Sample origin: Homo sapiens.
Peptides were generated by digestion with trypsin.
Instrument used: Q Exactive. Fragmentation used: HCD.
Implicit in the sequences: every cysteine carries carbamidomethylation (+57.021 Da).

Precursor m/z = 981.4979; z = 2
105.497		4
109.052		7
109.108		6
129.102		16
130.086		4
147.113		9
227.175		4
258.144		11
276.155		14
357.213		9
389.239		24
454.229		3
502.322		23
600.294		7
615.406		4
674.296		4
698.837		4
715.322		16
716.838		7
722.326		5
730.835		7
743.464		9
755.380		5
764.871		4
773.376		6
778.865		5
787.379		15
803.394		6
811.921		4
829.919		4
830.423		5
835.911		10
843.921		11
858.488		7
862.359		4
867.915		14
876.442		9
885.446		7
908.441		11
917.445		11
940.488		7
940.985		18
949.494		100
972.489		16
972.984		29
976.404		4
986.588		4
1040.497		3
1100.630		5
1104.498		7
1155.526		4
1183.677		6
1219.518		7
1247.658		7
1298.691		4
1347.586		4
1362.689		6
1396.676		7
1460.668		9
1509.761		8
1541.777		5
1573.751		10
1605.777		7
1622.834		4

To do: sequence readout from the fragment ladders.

Taking the precursor at m/z 981.4979 with its charge of 2+, we get a neutral mass of 1960.981 Da.

y ladder, starting at 19.018 for water plus a proton, read from the C-terminus:
y1 147.113: +128.095 = K
y2 276.155: +129.042 = E
y3 389.239: +113.084 = L/I
y4 502.322: +113.083 = L/I
y5 615.406: +113.084 = L/I
y6 743.464: +128.058 = Q
y7 858.488: +115.024 = D
y8 986.588: +128.100 = K
y9 1100.630: +114.042 = N
y10 1247.658: +147.028 = M(+15.99)
y11 1362.689: +115.031 = D
y13 1605.777: +243.088 = possibly D + Q, or E + N, or G + W
The last y ion falls 356.21 short of MH+, which corresponds to a gap, left open

b fragments, read from the N-terminus, starting with one proton (1.007):
b? 357.213: +356.206 = a gap, left open
b? 600.294: +243.081 = possibly D + Q, or E + N, or G + W
b? 715.322: +115.028 = D
b? 862.359: +147.037 = M(+15.99)
b? 976.404: +114.045 = N
b? 1104.498: +128.094 = K
b? 1219.518: +115.020 = D
b? 1347.586: +128.068 = Q
b? 1460.668: +113.082 = L/I
b? 1573.751: +113.083 = L/I
From: last b ion; to: whole peptide (MH+ - H2O); difference: 370.23 = a gap, left open

Partial sequence: (356.206 Da)(243.081 Da)DM[+15.9949]NKDQLLLEK. Read L as L or I.

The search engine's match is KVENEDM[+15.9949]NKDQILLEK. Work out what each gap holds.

Gap 356.206 -> KVE (356.206)
Gap 243.081 -> NE (243.086)
The whole peptide comes to 1960.978 Da, against 1960.981 measured.

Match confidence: confident, 99%
Peak assignments: 147.113 = y1 +K, 276.155 = y2 +E, 389.239 = y3 +L, 502.322 = y4 +L, 615.406 = y5 +I, 743.464 = y6 +Q, 858.488 = y7 +D, 986.588 = y8 +K, 1100.630 = y9 +N, 1247.658 = y10 +M[+15.9949], 1362.689 = y11 +D, 1605.777 = y13 +NE, 803.394 = y13 2+, 867.915 = y14 2+ +E, 917.445 = y15 2+ +V, 357.213 = b3 +KVE, 600.294 = b5 +NE, 715.322 = b6 +D, 862.359 = b7 +M[+15.9949], 976.404 = b8 +N, 1104.498 = b9 +K, 1219.518 = b10 +D, 1347.586 = b11 +Q, 674.296 = b11 2+, 1460.668 = b12 +I, 730.835 = b12 2+, 1573.751 = b13 +L, 787.379 = b13 2+, 843.921 = b14 2+ +L, 908.441 = b15 2+ +E, 129.102 = y1-H2O, 130.086 = y1-NH3, 258.144 = y2-H2O, 1298.691 = y11-CH4SO, 1541.777 = y13-CH4SO, 835.911 = y14-CH4SO 2+, 885.446 = y15-CH4SO 2+, 454.229 = b4-NH3, 1040.497 = b9-CH4SO, 1155.526 = b10-CH4SO, 1396.676 = b12-CH4SO, 722.326 = b12-NH3 2+, 1509.761 = b13-CH4SO, 778.865 = b13-NH3 2+, 1622.834 = b14-CH4SO, 949.494 = parent-CH4SO 2+, 972.489 = parent-H2O 2+, 972.984 = parent-NH3 2+, 227.175 = IL internal